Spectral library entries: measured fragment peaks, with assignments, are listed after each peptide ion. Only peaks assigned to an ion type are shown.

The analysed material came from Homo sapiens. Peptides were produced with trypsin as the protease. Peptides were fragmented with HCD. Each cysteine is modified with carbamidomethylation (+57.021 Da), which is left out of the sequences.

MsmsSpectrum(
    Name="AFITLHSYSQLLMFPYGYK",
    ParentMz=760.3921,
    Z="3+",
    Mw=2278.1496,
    mz=[110.071,120.081,129.102,130.086,136.076,147.113,191.118,198.087,199.180,215.139,216.097,217.137,219.113,225.098,227.175,233.128,245.131,251.122,251.149,261.123,279.116,310.176,314.161,318.144,332.197,352.197,367.198,387.694,415.232,433.246,465.215,481.208,501.756,530.262,565.785,574.791,622.325,622.822,627.314,631.332,683.389,687.875,770.422,774.381,905.422,915.474,933.486,1002.503,1018.506,1120.573,1130.568,1148.575,1243.651,1244.627,1261.654,1374.743,1596.772],
    y=[0.036,0.274,0.030,0.031,0.048,0.046,0.292,0.015,0.034,0.014,0.057,0.065,0.253,0.017,0.033,0.057,0.061,0.055,0.016,0.047,0.029,0.049,0.029,0.094,0.045,0.038,0.174,0.028,0.030,0.029,0.025,0.068,0.026,0.086,0.093,0.111,0.032,0.044,1.000,0.113,0.076,0.014,0.073,0.628,0.774,0.068,0.078,0.108,0.431,0.027,0.164,0.348,0.029,0.034,0.235,0.042,0.027],
    annotation=["imm(H)","imm(F)","y1-H2O+","y1-NH3+","imm(Y)","y1+","a2+","internal SQ-H2O","internal LL-CO","internal IT","internal SQ","internal LM-CO","b2+","internal HS","internal LL","internal PY-CO","internal LM","internal MF-CO","internal LH","internal PY","internal MF","y2+","y5++","internal PYG","b3+","internal TLH","y3+","y6++","b4-H2O+","b4+","internal FPYG","internal PYGY","b9-H2O++","y4+","b10-H2O++","b10++","b11-H2O++","b11-NH3++","y5+","b11++","b6+","b12++","b7+","y6+","y7+","b8-H2O+","b8+","b9-H2O+","y8+","a10+","b10-H2O+","b10+","b11-H2O+","b11-NH3+","b11+","b12+","y13+"]
)
Chance of being right: 0.99

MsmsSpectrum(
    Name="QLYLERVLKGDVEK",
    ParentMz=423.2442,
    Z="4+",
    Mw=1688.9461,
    mz=[101.071,102.055,129.102,130.086,136.076,147.113,214.155,224.140,225.125,242.187,258.144,272.125,276.155,348.544,375.223,387.201,388.191,391.560,393.218,399.233,418.741,418.991,429.254,442.755,483.609,498.304,499.297,499.791,522.314,547.272,562.300,578.326,586.835,587.333,634.371,634.860,643.372,649.366,675.368,724.906,786.414],
    y=[0.028,0.073,0.546,0.219,1.000,0.212,0.079,0.090,0.018,0.019,0.116,0.034,0.098,0.033,0.109,0.051,0.016,0.094,0.124,0.026,0.282,0.281,0.241,0.067,0.139,0.032,0.112,0.056,0.054,0.242,0.025,0.034,0.113,0.132,0.023,0.030,0.198,0.036,0.082,0.030,0.022],
    annotation=["a1+","imm(E)","y1-H2O+","y1-NH3+","imm(Y)","y1+","a2+","b2-H2O+","b2-NH3+","internal LK","y2-H2O+","internal GDV","y2+","y9+++","y3+","b3-H2O+","b3-NH3+","y10+++","b6-H2O++","internal LER","prec-H2O++++","prec-NH3++++","y11+++","b7-H2O++","y12+++","internal LERV","b8-H2O++","b8-NH3++","y9++","y5+","internal YLER","y10-NH3++","y10++","y10++ iso1","y11-H2O++","y11-NH3++","y11++","b11-H2O++","y6+","y12++","b6-NH3+"]
)
Chance of being right: 0.99

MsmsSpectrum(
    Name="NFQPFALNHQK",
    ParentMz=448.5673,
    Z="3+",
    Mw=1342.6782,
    mz=[110.072,120.081,129.103,130.087,147.113,217.134,219.114,234.124,245.093,245.129,252.110,257.162,258.145,262.119,266.126,275.172,276.135,316.166,355.702,372.167,373.150,380.169,390.178,412.231,429.241,436.233,469.253,477.763,493.253,509.248,526.275,533.282,622.331,639.360,680.351,693.372,710.397,840.443,857.465,937.491,954.518],
    y=[0.046,0.871,0.112,0.077,0.102,0.417,0.039,1.000,0.208,0.211,0.075,0.104,0.178,0.262,0.063,0.152,0.156,0.139,0.032,0.035,0.089,0.041,0.152,0.178,0.081,0.036,0.073,0.544,0.030,0.115,0.369,0.460,0.093,0.290,0.066,0.126,0.562,0.065,0.281,0.043,0.168],
    annotation=["imm(H)","imm(F)","y1-H2O+","y1-NH3+","y1+","internal PF-CO","internal FA","a2+","b2-NH3+","internal PF","internal NH","y2-H2O+","y2-NH3+","b2+","internal HQ","y2+","internal FQ","internal PFA","y6++","b3-H2O+","b3-NH3+","internal NHQ","b3+","y3+","y7++","internal ALNH","y8-NH3++","y8++","internal LNHQ","y4-NH3+","y4+","y9-NH3++","y5-NH3+","y5+","internal PFALNH","y6-NH3+","y6+","y7-NH3+","y7+","y8-NH3+","y8+"]
)
Chance of being right: 0.99

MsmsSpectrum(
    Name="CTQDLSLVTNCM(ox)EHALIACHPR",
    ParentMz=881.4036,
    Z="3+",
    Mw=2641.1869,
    mz=[110.071,133.043,173.128,175.119,201.123,209.104,230.114,234.091,244.075,244.093,262.086,272.172,298.139,300.193,316.151,345.139,357.177,372.134,373.118,390.144,409.230,487.160,488.142,505.171,569.261,640.298,687.281,753.383,831.383,863.383,866.467,912.925,913.422,937.507,969.469,969.970,980.977,1012.975,1074.565,1203.601,1286.649],
    y=[0.122,0.347,0.163,0.365,0.265,0.086,0.123,0.674,0.246,0.289,0.566,0.683,0.114,0.107,0.139,0.255,0.203,0.355,0.119,0.267,0.210,0.239,0.230,0.908,0.292,1.000,0.092,0.618,0.391,0.340,0.590,0.146,0.231,0.696,0.100,0.135,0.262,0.219,0.543,0.223,0.207],
    annotation=["imm(H)","a1+","internal LS-CO","y1+","internal LS","internal HA","internal TQ","a2+","b2-H2O+","internal QD","b2+","y2+","internal DLS-H2O","internal SLV","internal DLS","internal TQD","internal QDL","b3-H2O+","b3-NH3+","b3+","y3+","b4-H2O+","b4-NH3+","b4+","y4+","y5+","b6-H2O+","y6+","y14-CH4SO++","y14++","y7+","y15++","y15++ iso1","y8+","y16++","y16++ iso1","y17-CH4SO++","y17++","y9+","y10+","y11-CH4SO+"]
)
Chance of being right: 0.99